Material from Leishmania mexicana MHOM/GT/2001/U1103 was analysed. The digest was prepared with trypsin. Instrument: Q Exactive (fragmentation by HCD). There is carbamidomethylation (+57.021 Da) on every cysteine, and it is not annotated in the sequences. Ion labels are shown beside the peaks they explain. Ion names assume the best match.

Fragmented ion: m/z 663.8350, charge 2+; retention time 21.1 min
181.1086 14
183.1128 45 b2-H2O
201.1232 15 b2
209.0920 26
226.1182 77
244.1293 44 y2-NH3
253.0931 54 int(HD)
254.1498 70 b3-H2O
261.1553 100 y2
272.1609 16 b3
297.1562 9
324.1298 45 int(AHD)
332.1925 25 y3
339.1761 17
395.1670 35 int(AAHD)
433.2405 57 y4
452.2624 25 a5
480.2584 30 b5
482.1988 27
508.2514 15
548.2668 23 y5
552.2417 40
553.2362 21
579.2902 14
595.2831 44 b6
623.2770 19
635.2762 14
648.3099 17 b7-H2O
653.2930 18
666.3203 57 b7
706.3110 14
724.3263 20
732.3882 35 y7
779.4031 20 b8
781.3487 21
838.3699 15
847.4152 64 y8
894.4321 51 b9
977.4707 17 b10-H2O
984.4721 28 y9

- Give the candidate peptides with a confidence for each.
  {"LSAAHDALDTANK": 0.99}

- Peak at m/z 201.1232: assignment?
  You are looking at b2 at m/z 201.1232, which corresponds to the first 2 residues (LS), charge 1+.

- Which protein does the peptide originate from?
  Putative 60S ribosomal protein L23a (LMXM_06_0570, E9AKT6), residues 129 to 141.

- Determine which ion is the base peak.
  At m/z 261.1553 the ion is y2, which denotes the last 2 residues (NK), charge 1+.

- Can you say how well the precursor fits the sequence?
  The m/z should be 663.8360 in theory, so the error is -1.6 ppm.